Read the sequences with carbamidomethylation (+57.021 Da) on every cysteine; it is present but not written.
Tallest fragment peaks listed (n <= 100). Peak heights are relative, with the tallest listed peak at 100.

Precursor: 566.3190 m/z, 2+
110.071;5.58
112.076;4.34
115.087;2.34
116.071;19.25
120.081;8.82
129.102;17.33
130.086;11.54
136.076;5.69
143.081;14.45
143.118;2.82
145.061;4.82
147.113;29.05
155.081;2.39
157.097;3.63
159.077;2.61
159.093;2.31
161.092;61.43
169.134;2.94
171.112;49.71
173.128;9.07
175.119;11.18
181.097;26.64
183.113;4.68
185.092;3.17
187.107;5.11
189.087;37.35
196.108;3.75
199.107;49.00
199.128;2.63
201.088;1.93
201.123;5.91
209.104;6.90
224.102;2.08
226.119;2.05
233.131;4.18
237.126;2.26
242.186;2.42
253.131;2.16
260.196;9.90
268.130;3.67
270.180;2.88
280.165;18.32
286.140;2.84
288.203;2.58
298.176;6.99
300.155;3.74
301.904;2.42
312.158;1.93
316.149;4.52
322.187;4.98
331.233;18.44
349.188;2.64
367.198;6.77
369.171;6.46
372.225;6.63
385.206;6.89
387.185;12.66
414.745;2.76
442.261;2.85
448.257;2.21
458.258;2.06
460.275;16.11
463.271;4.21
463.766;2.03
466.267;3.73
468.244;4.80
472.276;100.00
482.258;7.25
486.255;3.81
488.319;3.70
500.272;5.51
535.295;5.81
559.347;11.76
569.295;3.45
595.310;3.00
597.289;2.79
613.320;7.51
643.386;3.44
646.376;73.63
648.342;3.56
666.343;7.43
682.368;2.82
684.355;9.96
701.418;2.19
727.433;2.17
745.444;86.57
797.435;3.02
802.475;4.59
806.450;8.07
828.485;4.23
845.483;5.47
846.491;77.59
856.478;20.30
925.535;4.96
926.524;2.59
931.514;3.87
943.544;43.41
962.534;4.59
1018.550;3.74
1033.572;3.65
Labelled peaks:
- y(1) +K, 147.113
- y(2) +L, 260.196
- y(3) +A, 331.233
- y(4) +E, 460.275
- y(5) +V, 559.347
- y(6) +S, 646.376
- y(7) +V, 745.444
- y(8) +T, 846.491
- y(9) +P, 943.544
- y(9)^2, 472.276
- b(2) +TS, 189.087
- b(3) +P, 286.140
- b(4) +T, 387.185
- b(5) +V, 486.255
- y(1)-H2O, 129.102
- y(1)-NH3, 130.086
- y(2)-H2O, 242.186
- y(4)-H2O, 442.261
- y(7)-H2O, 727.433
- y(8)-H2O, 828.485
- y(8)-H2O^2, 414.745
- y(9)-H2O, 925.535
- y(9)-NH3, 926.524
- y(9)-H2O^2, 463.271
- y(9)-NH3^2, 463.766
- b(3)-H2O, 268.130
- b(5)-H2O, 468.244
- a(2), 161.092
- a(5), 458.258
- internal-SP-CO, 157.097
- internal-PT-CO, 171.112
- internal-TV-CO, 173.128
- internal-PT-H2O, 181.097
- internal-TV-H2O, 183.113
- internal-SP, 185.092
- internal-VS, 187.107
- internal-PT, 199.107
- internal-EA, 201.088
- internal-TV, 201.123
- internal-PTV-H2O, 280.165
- internal-PTV, 298.176
- internal-VEA, 300.155
- internal-SVE, 316.149
- internal-SPTV, 385.206
- internal-PTVSVE, 613.320
Best hit: TSPTVSVEALK
Reliability: almost certain, 99%
Molecular formula: C49H86N12O18
Monoisotopic mass: 1130.6183 Da
Error: +4.5 ppm
Cleavages seen: 9 of 10
Observed mass: 1130.623 Da
Specificity: one end was not made by the enzyme
Stretches of unproven order: T1-S2

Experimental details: The digestion used trypsin. MS2 spectra: HCD, acquired on Q Exactive.